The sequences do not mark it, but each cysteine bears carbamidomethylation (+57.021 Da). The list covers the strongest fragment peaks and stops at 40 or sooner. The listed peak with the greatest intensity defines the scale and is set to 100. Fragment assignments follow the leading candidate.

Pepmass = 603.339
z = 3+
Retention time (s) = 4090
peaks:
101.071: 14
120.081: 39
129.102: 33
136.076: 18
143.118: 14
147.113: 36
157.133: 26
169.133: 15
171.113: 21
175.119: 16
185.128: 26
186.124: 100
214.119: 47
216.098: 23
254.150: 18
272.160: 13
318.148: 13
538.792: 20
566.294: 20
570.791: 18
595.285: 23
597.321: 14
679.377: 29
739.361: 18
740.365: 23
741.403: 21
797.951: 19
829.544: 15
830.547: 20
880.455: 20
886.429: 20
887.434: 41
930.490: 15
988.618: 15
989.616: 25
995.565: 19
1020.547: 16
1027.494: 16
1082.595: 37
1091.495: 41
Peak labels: 147.113 [y1+ +K] | 995.565 [y10+] | 1082.595 [y11+ +S] | 741.403 [y15++] | 797.951 [y16++ +I] | 214.119 [b2+ +NV] | 129.102 [y1-H2O+] | 597.321 [y12-NH3++] | 186.124 [a2+] | 254.150 [internal ISA-H2O] | 272.160 [internal ISA] | 101.071 [Imm-Q]
Candidate: NVISALQSGGNTIHGVLK
Confidence in the match: 65%
Next best: NVISALQSGGNTLHGVLK 20%
I/L variants: identical fragment masses.
Measured neutral mass: 1806.995 Da

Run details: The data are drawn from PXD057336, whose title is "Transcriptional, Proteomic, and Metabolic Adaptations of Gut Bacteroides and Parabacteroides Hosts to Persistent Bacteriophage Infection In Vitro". The study asks how gut Bacteroides and Parabacteroides hosts adapt to persistent phage infection (crAss-like and other phages), allowing phage and host to coexist. Four phage-host pairs were serially co-cultured with phage, or without phage as controls, for 5 days in FAB medium, with 4 biological replicates each. Cell pellets and culture supernatants were collected at mid-log phase on day 5 for proteomics. Protease used: trypsin. For these measurements the instrument was Orbitrap Exploris 480 and fragmentation was done by HCD.